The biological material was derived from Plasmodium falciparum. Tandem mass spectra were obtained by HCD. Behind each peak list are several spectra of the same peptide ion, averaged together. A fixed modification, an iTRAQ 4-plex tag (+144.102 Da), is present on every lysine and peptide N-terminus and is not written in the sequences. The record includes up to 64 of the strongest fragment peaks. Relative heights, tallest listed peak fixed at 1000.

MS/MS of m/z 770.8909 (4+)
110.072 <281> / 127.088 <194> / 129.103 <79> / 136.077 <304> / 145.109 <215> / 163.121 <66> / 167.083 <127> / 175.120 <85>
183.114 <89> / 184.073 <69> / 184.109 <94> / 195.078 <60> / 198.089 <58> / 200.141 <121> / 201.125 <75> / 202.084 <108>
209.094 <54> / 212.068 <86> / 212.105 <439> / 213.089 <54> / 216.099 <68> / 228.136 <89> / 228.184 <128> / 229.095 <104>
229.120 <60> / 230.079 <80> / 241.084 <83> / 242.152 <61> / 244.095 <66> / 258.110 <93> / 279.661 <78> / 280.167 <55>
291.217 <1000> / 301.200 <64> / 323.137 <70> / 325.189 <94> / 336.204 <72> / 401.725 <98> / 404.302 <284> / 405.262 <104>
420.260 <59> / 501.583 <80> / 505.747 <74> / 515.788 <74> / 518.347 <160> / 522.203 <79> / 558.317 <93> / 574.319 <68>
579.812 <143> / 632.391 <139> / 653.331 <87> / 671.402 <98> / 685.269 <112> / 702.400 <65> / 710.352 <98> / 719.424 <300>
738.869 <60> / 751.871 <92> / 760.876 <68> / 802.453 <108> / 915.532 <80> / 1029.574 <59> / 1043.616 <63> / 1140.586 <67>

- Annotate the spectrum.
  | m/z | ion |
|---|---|
| 145.109 | intact tag |
| 183.114 | internal-IS-H2O |
| 184.073 | internal-SN-H2O |
| 184.109 | internal-PN-CO |
| 198.089 | internal-NT-H2O |
| 200.141 | internal-LN-CO |
| 201.125 | internal-IS |
| 202.084 | internal-SN |
| 212.105 | internal-PN |
| 216.099 | internal-NT |
| 228.136 | internal-LN |
| 229.095 | internal-NN |
| 242.152 | internal-LQ |
| 244.095 | internal-NE |
| 258.110 | internal-QE |
| 279.661 | b3++ |
| 280.167 | b3++ M+1 |
| 291.217 | y1 |
| 325.189 | internal-PNI |
| 336.204 | b4++ |
| 401.725 | b5++ |
| 404.302 | y2 |
| 518.347 | y3 |
| 558.317 | b3 |
| 579.812 | b8++ |
| 632.391 | y4 |
| 653.331 | b9++ |
| 671.402 | b4 |
| 702.400 | y5-NH3 |
| 710.352 | b10++ |
| 719.424 | y5 |
| 751.871 | b11-H2O++ |
| 760.876 | b11++ |
| 915.532 | b6 |
| 1029.574 | b7 |
| 1043.616 | y8 |

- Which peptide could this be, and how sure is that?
  1. RQELMLNEM(+15.99)NTM(+15.99)LQEPNISNNLK | firm